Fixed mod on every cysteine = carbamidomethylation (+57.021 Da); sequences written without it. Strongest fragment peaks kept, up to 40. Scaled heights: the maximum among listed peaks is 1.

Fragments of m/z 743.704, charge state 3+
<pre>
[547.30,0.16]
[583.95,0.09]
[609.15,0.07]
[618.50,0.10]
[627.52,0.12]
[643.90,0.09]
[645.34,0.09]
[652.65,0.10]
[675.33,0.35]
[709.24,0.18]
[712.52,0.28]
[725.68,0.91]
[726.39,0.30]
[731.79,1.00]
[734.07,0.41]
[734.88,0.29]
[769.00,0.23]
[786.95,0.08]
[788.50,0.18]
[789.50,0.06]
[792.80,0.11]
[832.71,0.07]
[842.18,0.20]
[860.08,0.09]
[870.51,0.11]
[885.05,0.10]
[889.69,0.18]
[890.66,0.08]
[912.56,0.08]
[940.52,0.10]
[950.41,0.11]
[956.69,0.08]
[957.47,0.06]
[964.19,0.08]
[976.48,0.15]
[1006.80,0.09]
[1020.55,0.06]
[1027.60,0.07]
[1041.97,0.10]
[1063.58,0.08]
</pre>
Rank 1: (ac)-LKDFVSAM(ox)ESSSTIQSEIAK (confidence 55%) or LK(ac)DFVSAM(ox)ESSSTIQSEIAK (confidence 10%)
Ion assignments for the first candidate:
<pre>
[547.30,0.16] (y5)
[583.95,0.09] (b10^2)
[609.15,0.07] (?)
[618.50,0.10] (b11-H2O^2)
[627.52,0.12] (b11^2)
[643.90,0.09] (?)
[645.34,0.09] (b5)
[652.65,0.10] (?)
[675.33,0.35] (y6)
[709.24,0.18] (?)
[712.52,0.28] (b13-H2O^2)
[725.68,0.91] (?)
[726.39,0.30] (?)
[731.79,1.00] (?)
[734.07,0.41] (?)
[734.88,0.29] (?)
[769.00,0.23] (b14-H2O^2)
[786.95,0.08] (?)
[788.50,0.18] (y7)
[789.50,0.06] (y7 M+1)
[792.80,0.11] (y15^2)
[832.71,0.07] (?)
[842.18,0.20] (b15^2 or y16^2)
[860.08,0.09] (?)
[870.51,0.11] (?)
[885.05,0.10] (?)
[889.69,0.18] (?)
[890.66,0.08] (?)
[912.56,0.08] (?)
[940.52,0.10] (?)
[950.41,0.11] (b8)
[956.69,0.08] (?)
[957.47,0.06] (?)
[964.19,0.08] (?)
[976.48,0.15] (y9)
[1006.80,0.09] (b18^2)
[1020.55,0.06] (?)
[1027.60,0.07] (?)
[1041.97,0.10] (b19^2)
[1063.58,0.08] (y10)
</pre>

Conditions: Taxonomy: Arabidopsis thaliana. Protease: trypsin. The spectra were recorded on LTQ Orbitrap Velos. The fragment scans are low resolution (about ±0.5 m/z).